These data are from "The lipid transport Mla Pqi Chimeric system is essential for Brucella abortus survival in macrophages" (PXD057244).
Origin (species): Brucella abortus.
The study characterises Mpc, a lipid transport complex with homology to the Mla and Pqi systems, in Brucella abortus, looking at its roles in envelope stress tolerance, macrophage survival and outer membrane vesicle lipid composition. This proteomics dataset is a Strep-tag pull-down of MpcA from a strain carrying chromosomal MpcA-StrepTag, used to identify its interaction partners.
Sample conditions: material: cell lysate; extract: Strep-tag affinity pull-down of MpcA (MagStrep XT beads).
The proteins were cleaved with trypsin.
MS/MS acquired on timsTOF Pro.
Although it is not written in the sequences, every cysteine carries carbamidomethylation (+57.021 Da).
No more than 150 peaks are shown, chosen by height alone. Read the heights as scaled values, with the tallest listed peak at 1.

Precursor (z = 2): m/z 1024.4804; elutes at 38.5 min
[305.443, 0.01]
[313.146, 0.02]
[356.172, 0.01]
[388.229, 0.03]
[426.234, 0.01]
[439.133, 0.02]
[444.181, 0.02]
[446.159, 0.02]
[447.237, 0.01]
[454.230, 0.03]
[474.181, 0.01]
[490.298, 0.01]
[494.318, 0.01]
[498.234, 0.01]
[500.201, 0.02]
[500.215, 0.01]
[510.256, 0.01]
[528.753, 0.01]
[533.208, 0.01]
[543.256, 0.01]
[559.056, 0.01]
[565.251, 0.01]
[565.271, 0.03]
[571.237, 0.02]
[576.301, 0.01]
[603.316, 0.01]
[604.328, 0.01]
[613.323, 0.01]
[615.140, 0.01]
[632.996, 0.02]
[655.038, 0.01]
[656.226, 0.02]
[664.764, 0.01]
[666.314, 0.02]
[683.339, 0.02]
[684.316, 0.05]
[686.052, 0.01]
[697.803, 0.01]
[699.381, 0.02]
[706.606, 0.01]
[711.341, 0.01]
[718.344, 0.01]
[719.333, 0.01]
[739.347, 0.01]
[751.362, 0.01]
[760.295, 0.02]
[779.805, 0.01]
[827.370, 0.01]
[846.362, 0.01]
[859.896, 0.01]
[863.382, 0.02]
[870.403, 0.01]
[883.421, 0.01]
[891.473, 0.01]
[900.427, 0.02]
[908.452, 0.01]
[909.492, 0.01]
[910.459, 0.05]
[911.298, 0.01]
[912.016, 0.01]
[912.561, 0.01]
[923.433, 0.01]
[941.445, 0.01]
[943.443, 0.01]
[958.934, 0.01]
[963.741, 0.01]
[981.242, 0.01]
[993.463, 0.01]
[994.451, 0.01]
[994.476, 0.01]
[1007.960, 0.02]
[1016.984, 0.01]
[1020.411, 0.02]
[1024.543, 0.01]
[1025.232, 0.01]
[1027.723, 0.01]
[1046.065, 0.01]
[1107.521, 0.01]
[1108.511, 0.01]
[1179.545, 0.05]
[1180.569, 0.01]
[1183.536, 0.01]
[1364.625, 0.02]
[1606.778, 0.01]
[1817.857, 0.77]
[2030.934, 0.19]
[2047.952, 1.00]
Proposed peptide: TEPN[Deamidated]GAIWANQFDNTVNR
Confidence in the match: strong, 95%
Other contenders: none
Chemical formula: C88H130N26O31 | Error: +3.3 ppm | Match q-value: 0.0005 | Source protein: Cysteine synthase (BruAb1_1058, Q57D78) | Taxon: Brucella abortus | Neutral mass: 2046.946 Da | Stretches of unproven order: T1-E2, P3-G5, N14-T15, V16-R18
Marked peaks:
mz,ion
2047.952,precursor
1817.857,y16
684.316,b7
454.230,internal-PN[Deamidated]GAI
388.229,y3
1364.625,y11
900.427,y16-H2O(2+)
666.314,b7-H2O
500.201,b5
571.237,b6
923.433,b9-H2O
1107.521,y9
603.316,y5
718.344,y6
870.403,b8
941.445,b9
993.463,y8
1183.536,b11